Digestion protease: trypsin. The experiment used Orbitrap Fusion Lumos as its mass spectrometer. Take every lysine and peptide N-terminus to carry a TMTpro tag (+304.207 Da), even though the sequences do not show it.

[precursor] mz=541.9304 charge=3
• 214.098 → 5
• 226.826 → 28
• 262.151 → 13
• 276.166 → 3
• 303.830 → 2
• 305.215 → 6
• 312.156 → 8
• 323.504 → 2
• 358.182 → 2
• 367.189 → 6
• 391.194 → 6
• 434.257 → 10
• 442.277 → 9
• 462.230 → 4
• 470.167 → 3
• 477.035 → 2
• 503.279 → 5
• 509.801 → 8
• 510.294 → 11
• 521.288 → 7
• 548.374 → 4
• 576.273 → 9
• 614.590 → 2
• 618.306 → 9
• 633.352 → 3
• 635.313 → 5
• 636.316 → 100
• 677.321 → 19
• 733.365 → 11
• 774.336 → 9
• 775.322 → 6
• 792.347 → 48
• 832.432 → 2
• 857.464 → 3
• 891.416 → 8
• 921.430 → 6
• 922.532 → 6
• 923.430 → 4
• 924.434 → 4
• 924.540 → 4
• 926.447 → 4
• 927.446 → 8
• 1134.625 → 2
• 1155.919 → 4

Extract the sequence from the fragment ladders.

For precursor m/z 541.9304 and charge 3+: neutral mass 1622.769 Da.

y series, read from the C-terminus, starting from water plus a proton (19.018):
y2 262.151: +243.133 = a gap consistent with R + S
y3 391.194: +129.043 = E
y4 462.230: +71.036 = A
y5 576.273: +114.043 = N
y6 677.321: +101.048 = T
y7 792.347: +115.026 = D
y8 891.416: +99.069 = V
Step from the final y ion to the whole peptide (MH+): 732.36 = unidentified residues

The b ladder begins at 1.007 (a proton) and is read from the N-terminus:
b1 434.257: +433.250 = E with the terminal +304.21
b2 521.288: +87.031 = S
b3 636.316: +115.028 = D
b4 733.365: +97.049 = P
b5 832.432: +99.067 = V

Putting the steps together: ESDPVDTNAE[243.133 Da]. This is not a full sequence.

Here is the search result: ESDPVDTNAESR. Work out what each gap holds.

243.133 Da is SR, whose residues add up to 243.133.
Peptide mass: 1622.771 Da (calculated).

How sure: 99%
Peak annotations: b3 = 636.316, y7 = 792.347, y6 = 677.321, y2 = 262.151, b4 = 733.365, b1 = 434.257, y7-H2O = 774.336, y5 = 576.273, b3-H2O = 618.306, y8 = 891.416, DPV internal = 312.156, b2 = 521.288, y3 = 391.194, y7-NH3 = 775.322, intact tag = 305.215, b2-H2O = 503.279, y4 = 462.230, b5 = 832.432